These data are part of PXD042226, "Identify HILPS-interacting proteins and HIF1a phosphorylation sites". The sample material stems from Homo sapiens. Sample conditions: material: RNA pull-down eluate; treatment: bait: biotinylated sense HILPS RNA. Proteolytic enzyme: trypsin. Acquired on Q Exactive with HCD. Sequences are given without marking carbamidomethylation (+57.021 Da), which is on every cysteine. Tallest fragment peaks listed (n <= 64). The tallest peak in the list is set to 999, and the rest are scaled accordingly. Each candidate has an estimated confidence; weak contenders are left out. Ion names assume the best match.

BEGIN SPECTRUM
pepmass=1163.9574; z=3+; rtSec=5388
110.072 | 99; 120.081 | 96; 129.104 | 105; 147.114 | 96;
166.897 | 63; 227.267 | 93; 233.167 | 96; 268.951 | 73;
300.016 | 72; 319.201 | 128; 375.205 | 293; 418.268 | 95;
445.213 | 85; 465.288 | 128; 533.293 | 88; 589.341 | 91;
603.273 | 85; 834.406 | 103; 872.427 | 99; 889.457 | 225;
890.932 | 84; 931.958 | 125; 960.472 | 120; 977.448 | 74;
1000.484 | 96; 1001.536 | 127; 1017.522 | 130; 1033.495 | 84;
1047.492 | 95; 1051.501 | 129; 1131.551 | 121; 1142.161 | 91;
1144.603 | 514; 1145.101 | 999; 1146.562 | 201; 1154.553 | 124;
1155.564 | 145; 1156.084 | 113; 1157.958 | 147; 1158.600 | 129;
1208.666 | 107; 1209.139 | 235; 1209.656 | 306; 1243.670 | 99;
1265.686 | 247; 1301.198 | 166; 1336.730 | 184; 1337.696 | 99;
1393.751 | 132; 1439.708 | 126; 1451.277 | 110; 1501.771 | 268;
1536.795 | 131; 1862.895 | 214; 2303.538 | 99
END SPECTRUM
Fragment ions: y1 +K at 147.11, y3 +TA at 319.20, y4 +V at 418.27, y5 +D at 533.29, y18++ at 1017.52, y21++ +PGT at 1145.10, y22++ +K at 1209.14, y23++ +I at 1265.69, y24++ +A at 1301.20, y25++ +A at 1336.73, y26++ +N at 1393.75, y27++ +D at 1451.28, y28++ +T at 1501.77, b3 +IFN at 375.21, b5 +IT at 589.34, b8 +DNA at 889.46, b9 +A at 960.47, b28++ at 1536.80, y1-H2O at 129.10, b8-NH3 at 872.43, b13-H2O at 1337.70, a2 at 233.17, p-H2O+++ at 1157.96, imm H at 110.07, imm F at 120.08
Interpretation: IFNITDNAAIKPGTPLYAAHFRPGQ[Deamidated]YVDVTAK
Est. probability: 75%